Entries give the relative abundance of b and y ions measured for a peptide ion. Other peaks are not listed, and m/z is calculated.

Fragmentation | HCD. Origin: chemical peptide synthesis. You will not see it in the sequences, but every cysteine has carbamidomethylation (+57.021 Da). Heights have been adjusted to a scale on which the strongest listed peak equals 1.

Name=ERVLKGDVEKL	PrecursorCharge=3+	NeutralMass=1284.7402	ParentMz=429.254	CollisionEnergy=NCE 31
> 132.102 : 0.640 <y1>
> 260.197 : 0.430 <y2>
> 286.151 : 0.240 <b2>
> 302.171 : 0.020 <y5^2+>
> 313.703 : 0.020 <b5^2+>
> 342.214 : 0.160 <b6^2+>
> 385.219 : 0.460 <b3>
> 389.239 : 0.220 <y3>
> 394.729 : 0.070 <y7^2+>
> 399.727 : 0.460 <b7^2+>
> 449.261 : 0.170 <b8^2+>
> 451.271 : 0.020 <y8^2+>
> 488.308 : 0.160 <y4>
> 498.303 : 1.000 <b4>
> 513.783 : 0.250 <b9^2+>
> 577.830 : 0.550 <b10^2+>
> 603.335 : 0.100 <y5>
> 626.398 : 0.310 <b5>
> 660.356 : 0.390 <y6>
> 683.420 : 0.050 <b6>
> 788.451 : 0.080 <y7>
> 798.447 : 0.290 <b7>
> 897.515 : 0.080 <b8>
> 1026.558 : 0.210 <b9>

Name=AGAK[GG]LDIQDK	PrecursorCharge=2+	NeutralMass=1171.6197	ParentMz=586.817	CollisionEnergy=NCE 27
> 129.066 : 0.110 <b2>
> 147.113 : 0.190 <y1>
> 200.103 : 0.060 <b3>
> 262.140 : 0.360 <y2>
> 390.198 : 0.210 <y3>
> 442.241 : 0.420 <b4>
> 487.269 : 0.510 <y7^2+>
> 503.282 : 0.320 <y4>
> 522.788 : 0.600 <y8^2+>
> 551.299 : 0.410 <y9^2+>
> 555.325 : 0.230 <b5>
> 618.309 : 0.600 <y5>
> 670.352 : 0.210 <b6>
> 731.393 : 1.000 <y6>
> 783.436 : 0.230 <b7>
> 911.495 : 0.160 <b8>
> 973.531 : 0.200 <y7>
> 1026.521 : 0.130 <b9>
> 1101.590 : 0.030 <y9>

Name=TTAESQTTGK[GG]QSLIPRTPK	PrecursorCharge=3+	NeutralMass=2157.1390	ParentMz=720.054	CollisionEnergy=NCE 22
> 147.113 : 0.030 <y1>
> 203.103 : 0.260 <b2>
> 274.140 : 0.060 <b3>
> 403.182 : 0.110 <b4>
> 598.367 : 0.200 <y5>
> 669.896 : 0.090 <y11^2+>
> 724.355 : 0.030 <b13^2+>
> 770.944 : 0.230 <y13^2+>
> 780.897 : 0.080 <b14^2+>
> 834.973 : 0.200 <y14^2+>
> 878.489 : 0.620 <y15^2+>
> 943.010 : 0.400 <y16^2+>
> 978.529 : 1.000 <y17^2+>

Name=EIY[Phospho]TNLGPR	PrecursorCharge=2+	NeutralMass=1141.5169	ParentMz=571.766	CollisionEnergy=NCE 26
> 175.119 : 0.040 <y1>
> 243.134 : 0.060 <b2>
> 272.172 : 0.220 <y2>
> 329.193 : 1.000 <y3>
> 442.277 : 0.200 <y4>
> 450.702 : 0.050 <y7^2+>
> 486.164 : 0.020 <b3>
> 507.244 : 0.090 <y8^2+>
> 556.320 : 0.290 <y5>
> 657.368 : 0.330 <y6>
> 900.398 : 0.520 <y7>

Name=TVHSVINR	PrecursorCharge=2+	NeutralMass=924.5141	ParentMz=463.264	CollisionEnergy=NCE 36
> 175.119 : 0.160 <y1>
> 201.123 : 0.030 <b2>
> 289.162 : 0.040 <y2>
> 338.182 : 0.100 <b3>
> 363.206 : 0.360 <y6^2+>
> 402.246 : 0.100 <y3>
> 425.214 : 0.020 <b4>
> 501.314 : 0.260 <y4>
> 588.346 : 1.000 <y5>
> 725.405 : 0.350 <y6>

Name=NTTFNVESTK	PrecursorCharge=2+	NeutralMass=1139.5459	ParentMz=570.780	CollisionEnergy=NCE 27
> 147.113 : 0.030 <y1>
> 216.098 : 0.470 <b2>
> 248.160 : 0.030 <y2>
> 317.146 : 0.040 <b3>
> 335.193 : 0.140 <y3>
> 412.711 : 0.040 <y7^2+>
> 463.235 : 0.040 <y8^2+>
> 464.235 : 0.160 <y4>
> 513.759 : 0.050 <y9^2+>
> 563.304 : 0.110 <y5>
> 677.346 : 0.380 <y6>
> 824.415 : 0.650 <y7>
> 925.463 : 1.000 <y8>
> 1026.510 : 0.030 <y9>

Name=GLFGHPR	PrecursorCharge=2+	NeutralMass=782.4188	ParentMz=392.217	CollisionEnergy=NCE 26
> 171.113 : 0.170 <b2>
> 175.119 : 0.050 <y1>
> 233.630 : 0.100 <y4^2+>
> 272.172 : 0.290 <y2>
> 307.164 : 0.640 <y5^2+>
> 318.181 : 0.020 <b3>
> 363.706 : 0.060 <y6^2+>
> 375.203 : 0.050 <b4>
> 409.231 : 0.130 <y3>
> 466.252 : 0.650 <y4>
> 512.262 : 0.040 <b5>
> 613.320 : 1.000 <y5>

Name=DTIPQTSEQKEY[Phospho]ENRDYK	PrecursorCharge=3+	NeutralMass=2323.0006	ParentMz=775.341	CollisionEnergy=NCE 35
> 147.113 : 0.170 <y1>
> 217.082 : 0.720 <b2>
> 310.176 : 0.570 <y2>
> 425.203 : 0.040 <y3>
> 662.782 : 0.050 <y9^2+>
> 695.347 : 0.200 <y5>
> 791.333 : 0.040 <y11^2+>
> 824.390 : 0.120 <y6>
> 834.849 : 0.360 <y12^2+>
> 885.373 : 0.600 <y13^2+>
> 997.928 : 1.000 <y15^2+>
> 1067.419 : 0.180 <y7>
> 1196.462 : 0.190 <y8>
> 1324.557 : 0.190 <y9>

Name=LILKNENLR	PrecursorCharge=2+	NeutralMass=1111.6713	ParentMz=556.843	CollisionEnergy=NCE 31
> 175.119 : 0.130 <y1>
> 227.175 : 0.450 <b2>
> 288.203 : 0.020 <y2>
> 340.259 : 0.030 <b3>
> 387.217 : 0.220 <y6^2+>
> 402.246 : 0.030 <y3>
> 443.759 : 0.530 <y7^2+>
> 500.301 : 0.130 <y8^2+>
> 531.289 : 0.090 <y4>
> 645.331 : 0.720 <y5>
> 773.426 : 0.530 <y6>
> 886.510 : 1.000 <y7>
> 999.595 : 0.030 <y8>

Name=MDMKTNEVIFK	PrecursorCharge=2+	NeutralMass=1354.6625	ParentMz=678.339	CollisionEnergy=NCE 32
> 147.113 : 0.500 <y1>
> 247.075 : 0.580 <b2>
> 294.181 : 1.000 <y2>
> 378.115 : 0.090 <b3>
> 407.265 : 0.290 <y3>
> 425.675 : 0.060 <b7^2+>
> 475.210 : 0.030 <b8^2+>
> 489.785 : 0.240 <y8^2+>
> 506.210 : 0.050 <b4>
> 506.334 : 0.140 <y4>
> 555.305 : 0.400 <y9^2+>
> 605.286 : 0.020 <b10^2+>
> 607.258 : 0.080 <b5>
> 612.818 : 0.170 <y10^2+>
> 635.376 : 0.060 <y5>
> 721.301 : 0.040 <b6>
> 749.419 : 0.180 <y6>
> 850.467 : 0.750 <y7>
> 949.412 : 0.250 <b8>
> 978.562 : 0.300 <y8>
> 1062.496 : 0.120 <b9>
> 1109.602 : 0.110 <y9>
> 1209.564 : 0.010 <b10>
> 1224.629 : 0.070 <y10>